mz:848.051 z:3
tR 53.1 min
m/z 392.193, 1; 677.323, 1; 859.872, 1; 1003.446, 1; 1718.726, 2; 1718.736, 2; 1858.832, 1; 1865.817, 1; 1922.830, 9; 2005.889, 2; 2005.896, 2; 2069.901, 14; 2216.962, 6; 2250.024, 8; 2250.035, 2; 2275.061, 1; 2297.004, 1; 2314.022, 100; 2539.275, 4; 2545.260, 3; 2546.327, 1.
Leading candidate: DIPFFGFTDEQM[+15.9949]EEYM[+15.9949]KLNR
Confidence in the match: strong
Mods: oxidation on M12 and oxidation on M16; Chemical formula: C113H164N26O37S2; Calculated mass: 2541.1192 Da; Matched intensity: 89%; Bonds covered: 6 of 19; Taxon: Chryseobacterium nematophagum; Observed mass: 2541.131 Da; Order not fixed by the main ion series: D1-I2, T8-R20
Peak identities:
mz,ion
677.323,b6
859.872,y13++
1718.736,y13
1858.832,y15-CH4SO
1865.817,y14
1922.830,y15
2005.896,y16-CH4SO
2069.901,y16
2216.962,y17
2250.024,y18-CH4SO
2297.004,y18-NH3
2314.022,y18

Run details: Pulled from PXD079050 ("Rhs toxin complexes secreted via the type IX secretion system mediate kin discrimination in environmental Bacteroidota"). Source organism: Chryseobacterium nematophagum. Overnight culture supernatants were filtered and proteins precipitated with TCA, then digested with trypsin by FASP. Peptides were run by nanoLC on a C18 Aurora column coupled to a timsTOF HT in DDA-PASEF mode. Proteins were proteolysed with trypsin. Analysis was carried out on timsTOF HT.